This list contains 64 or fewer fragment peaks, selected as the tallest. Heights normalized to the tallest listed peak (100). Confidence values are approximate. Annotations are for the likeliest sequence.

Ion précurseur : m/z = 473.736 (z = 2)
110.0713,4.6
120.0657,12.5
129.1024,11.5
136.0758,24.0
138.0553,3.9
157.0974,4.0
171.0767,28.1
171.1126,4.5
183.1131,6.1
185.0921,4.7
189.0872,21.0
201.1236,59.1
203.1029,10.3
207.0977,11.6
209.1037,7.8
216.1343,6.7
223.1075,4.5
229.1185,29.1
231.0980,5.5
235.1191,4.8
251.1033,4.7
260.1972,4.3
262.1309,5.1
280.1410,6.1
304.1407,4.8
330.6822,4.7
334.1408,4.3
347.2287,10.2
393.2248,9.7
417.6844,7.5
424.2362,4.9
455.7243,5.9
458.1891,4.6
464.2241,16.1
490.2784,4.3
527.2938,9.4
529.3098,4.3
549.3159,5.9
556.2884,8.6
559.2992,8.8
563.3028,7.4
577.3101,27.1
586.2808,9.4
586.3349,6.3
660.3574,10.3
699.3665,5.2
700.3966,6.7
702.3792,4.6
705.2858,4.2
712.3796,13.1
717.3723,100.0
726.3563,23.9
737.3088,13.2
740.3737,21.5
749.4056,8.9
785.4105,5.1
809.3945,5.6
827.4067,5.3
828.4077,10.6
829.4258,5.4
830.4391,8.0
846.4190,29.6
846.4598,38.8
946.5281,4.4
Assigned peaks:
y1 +T 120.0657
y2 +S 207.0977
b2 +SP 185.0921
b5 +HAA 464.2241
b6 +I 577.3101
b7 +Y 740.3737
b8 +S 827.4067
y2-18 189.0872
b3-18 304.1407
b6-18 559.2992
b8-18 809.3945
a2 157.0974
a6 549.3159
a7 712.3796
int(HAA) 280.1410
int(HAAI) 393.2248
int(PHAAI) 490.2784
imm H 110.0713
imm Y 136.0758
Proposed sequence: SPHAAIYST
Probability correct: 0.99
Other possibilities: none
Mods: none; Calculated mass: 945.4556 Da; Intensity explained: 27%; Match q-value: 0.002; Organism: Homo sapiens; Neutral mass: 945.457 Da

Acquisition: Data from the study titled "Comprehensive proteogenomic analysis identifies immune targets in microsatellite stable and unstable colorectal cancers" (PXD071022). Sample from Homo sapiens. Conditions of this sample: material: primary tumor tissue (large intestine); clinical group: mucinous adenocarcinoma; extract: HLA class I peptides (W6/32 immunoprecipitation). Data were acquired on peptides that had not been treated with a protease. Run on Orbitrap Ascend.